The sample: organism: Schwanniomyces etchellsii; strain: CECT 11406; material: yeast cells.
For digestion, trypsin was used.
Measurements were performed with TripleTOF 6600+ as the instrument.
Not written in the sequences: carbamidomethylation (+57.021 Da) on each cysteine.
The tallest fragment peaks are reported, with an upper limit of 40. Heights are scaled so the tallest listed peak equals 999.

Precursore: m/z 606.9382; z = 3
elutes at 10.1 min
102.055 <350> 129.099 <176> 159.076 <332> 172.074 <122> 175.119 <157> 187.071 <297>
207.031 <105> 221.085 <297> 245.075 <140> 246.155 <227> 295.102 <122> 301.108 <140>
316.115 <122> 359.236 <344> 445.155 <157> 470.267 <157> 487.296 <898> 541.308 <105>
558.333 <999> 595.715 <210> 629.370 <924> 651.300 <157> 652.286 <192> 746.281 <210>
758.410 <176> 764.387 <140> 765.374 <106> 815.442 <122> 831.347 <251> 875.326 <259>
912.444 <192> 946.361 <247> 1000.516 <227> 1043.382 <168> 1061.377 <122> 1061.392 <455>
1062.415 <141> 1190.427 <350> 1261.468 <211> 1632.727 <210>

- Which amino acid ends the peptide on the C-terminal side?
  R (arginine).

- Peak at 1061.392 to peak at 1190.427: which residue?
  Gap of 129.035 observed, consistent with residue mass 129.043 for glutamate (E).

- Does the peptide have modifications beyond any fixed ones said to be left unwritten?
  No, there is none to report.

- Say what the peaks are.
  102.06 (imm E); 159.08 (a2); 175.12 (y1); 187.07 (b2); 245.08 (int(ED)); 246.16 (y2); 316.12 (b3); 359.24 (y3); 445.16 (b4); 470.27 (y4-17); 487.30 (y4); 541.31 (y5-17); 558.33 (y5); 595.72 (b10^2+); 629.37 (y6); 758.41 (y7); 946.36 (b8); 1043.38 (b9-18); 1061.39 (b9); 1190.43 (b10); 1261.47 (b11); 1632.73 (y14)

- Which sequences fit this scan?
  DAEEKEEDDEAAQIAR
Reliability: 99%